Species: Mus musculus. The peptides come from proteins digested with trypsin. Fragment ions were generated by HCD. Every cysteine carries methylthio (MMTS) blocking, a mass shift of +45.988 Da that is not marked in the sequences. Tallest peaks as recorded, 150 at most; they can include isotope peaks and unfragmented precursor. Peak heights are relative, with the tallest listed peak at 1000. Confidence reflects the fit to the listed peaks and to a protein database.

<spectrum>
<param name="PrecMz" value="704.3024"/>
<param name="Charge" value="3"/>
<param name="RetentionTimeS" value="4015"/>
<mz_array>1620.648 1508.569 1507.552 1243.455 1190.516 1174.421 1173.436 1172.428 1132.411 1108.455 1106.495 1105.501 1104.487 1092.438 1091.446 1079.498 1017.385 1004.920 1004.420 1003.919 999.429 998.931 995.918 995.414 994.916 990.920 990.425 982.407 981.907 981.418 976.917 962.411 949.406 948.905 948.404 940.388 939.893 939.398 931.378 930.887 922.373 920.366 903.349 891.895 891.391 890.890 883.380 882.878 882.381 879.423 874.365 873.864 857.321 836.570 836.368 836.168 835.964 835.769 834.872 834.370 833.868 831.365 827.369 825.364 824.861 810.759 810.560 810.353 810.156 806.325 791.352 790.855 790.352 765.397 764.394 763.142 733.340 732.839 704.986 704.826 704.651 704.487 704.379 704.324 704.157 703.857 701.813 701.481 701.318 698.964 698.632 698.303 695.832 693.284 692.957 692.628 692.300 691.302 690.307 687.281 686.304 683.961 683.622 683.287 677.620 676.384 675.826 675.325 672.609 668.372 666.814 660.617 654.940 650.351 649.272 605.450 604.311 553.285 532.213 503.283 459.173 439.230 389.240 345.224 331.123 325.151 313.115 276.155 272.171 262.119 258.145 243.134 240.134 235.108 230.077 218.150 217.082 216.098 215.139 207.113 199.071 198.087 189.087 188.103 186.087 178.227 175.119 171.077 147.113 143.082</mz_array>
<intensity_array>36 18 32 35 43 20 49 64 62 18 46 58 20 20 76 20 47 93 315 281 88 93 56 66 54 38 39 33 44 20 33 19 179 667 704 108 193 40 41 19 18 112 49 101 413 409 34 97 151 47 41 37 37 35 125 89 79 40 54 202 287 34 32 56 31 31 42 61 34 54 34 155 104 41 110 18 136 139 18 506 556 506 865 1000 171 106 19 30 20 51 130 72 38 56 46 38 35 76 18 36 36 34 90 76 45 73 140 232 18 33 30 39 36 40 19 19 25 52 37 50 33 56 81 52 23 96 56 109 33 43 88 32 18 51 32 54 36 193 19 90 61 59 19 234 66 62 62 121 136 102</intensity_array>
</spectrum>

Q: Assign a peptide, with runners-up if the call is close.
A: NTDNSDDNRAEDNFNLEK - 99%

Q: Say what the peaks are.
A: 147.113 -> y1, 276.155 -> y2, 389.240 -> y3, 503.283 -> y4, 650.351 -> y5, 764.394 -> y6, 879.423 -> y7, 1079.498 -> y9, 675.325 -> y11(2+), 732.839 -> y12(2+), 790.352 -> y13(2+), 833.868 -> y14(2+), 890.890 -> y15(2+), 948.404 -> y16(2+), 998.931 -> y17(2+), 216.098 -> b2, 331.123 -> b3, 258.145 -> y2-H2O, 666.814 -> y11-NH3(2+), 824.861 -> y14-H2O(2+), 882.381 -> y15-NH3(2+), 939.398 -> y16-H2O(2+), 939.893 -> y16-NH3(2+), 198.087 -> b2-H2O, 199.071 -> b2-NH3, 313.115 -> b3-H2O, 188.103 -> a2, 698.303 -> prec-H2O(3+), 698.632 -> prec-NH3(3+), 189.087 -> int. TD-CO, 215.139 -> int. LE-CO, 217.082 -> int. TD, 230.077 -> int. DN, 243.134 -> int. LE, 262.119 -> int. NF, 675.826 -> y11(2+)+i, 698.964 -> prec-NH3(3+)+i, 733.340 -> y12(2+)+i, 765.397 -> y6+i, 790.855 -> y13(2+)+i, 791.352 -> y13(2+)+2i, 825.364 -> y14-H2O(2+)+i, 834.370 -> y14(2+)+i, 834.872 -> y14(2+)+2i, 882.878 -> y15-NH3(2+)+i, 883.380 -> y15-NH3(2+)+2i, 891.391 -> y15(2+)+i, 891.895 -> y15(2+)+2i, 940.388 -> y16-NH3(2+)+i, 948.905 -> y16(2+)+i, 949.406 -> y16(2+)+2i, 999.429 -> y17(2+)+i

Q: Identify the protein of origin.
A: Protein polybromo-1 (Pbrm1, Q8BSQ9), residues 1112 to 1129.

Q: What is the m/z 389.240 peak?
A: The signal at m/z 389.240 corresponds to y3, namely the last 3 residues (LEK), charge 1+.

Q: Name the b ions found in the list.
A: b2 and b3.